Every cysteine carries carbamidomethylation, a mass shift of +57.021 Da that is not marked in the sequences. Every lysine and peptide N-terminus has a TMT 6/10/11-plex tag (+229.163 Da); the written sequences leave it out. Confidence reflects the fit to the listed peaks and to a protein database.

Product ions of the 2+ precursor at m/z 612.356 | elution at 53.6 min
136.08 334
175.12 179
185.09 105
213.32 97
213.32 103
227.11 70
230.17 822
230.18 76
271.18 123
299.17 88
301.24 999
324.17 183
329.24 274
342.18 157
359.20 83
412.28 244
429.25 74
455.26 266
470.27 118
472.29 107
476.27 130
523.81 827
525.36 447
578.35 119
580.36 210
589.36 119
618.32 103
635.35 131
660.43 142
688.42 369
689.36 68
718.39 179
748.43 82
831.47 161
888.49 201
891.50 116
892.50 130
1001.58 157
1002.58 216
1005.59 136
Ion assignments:
* 472.29 = y4
* 635.35 = y5 +Y
* 748.43 = y6 +L
* 329.24 = b1 +V
* 476.27 = b2 +M(ox)
* 589.36 = b3 +L
* 271.18 = y2-NH3
* 455.26 = y4-NH3
* 618.32 = y5-NH3
* 831.47 = y7-CH4SO
* 412.28 = b2-CH4SO
* 525.36 = b3-CH4SO
* 688.42 = b4-CH4SO
* 301.24 = a1
* 580.36 = precursor-CH4SO^2+
* 136.08 = imm. Y
* 230.17 = whole tag
Peptide candidates: {"VM(ox)LYPSRI": 0.99}
Modified residues: oxidation on M2; Elemental formula: C53[13C]4H95N12[15N]O14S; Calculated monoisotopic mass: 1222.6947 Da; Matched intensity: 58%; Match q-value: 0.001; Taxon: Mus musculus; Residues the ladder does not order: P5-I8

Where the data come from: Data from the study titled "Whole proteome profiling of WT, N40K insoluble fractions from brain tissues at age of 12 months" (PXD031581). Taxonomy: Mus musculus. Experimental condition: run type: fraction series; material: hippocampus; time: 12 months of age; extract: RIPA-insoluble fraction (8 M urea, 2% SDS); tmt mix: wild type and N40K transgenic; fraction: 32. Enzyme: trypsin. Fragmentation: HCD; instrument: Q Exactive HF.